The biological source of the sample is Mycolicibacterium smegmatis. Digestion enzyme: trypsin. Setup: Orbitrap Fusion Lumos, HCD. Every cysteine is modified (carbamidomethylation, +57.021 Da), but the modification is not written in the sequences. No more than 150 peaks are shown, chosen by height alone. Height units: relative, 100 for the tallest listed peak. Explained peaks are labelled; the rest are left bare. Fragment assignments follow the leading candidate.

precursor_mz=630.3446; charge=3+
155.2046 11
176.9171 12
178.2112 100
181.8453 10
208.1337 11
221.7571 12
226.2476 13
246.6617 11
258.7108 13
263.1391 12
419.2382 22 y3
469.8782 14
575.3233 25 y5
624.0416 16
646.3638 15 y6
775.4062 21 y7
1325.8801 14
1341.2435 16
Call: VGTASLVLEMIEAGVPFR 60%
Neutral mass: 1888.012 Da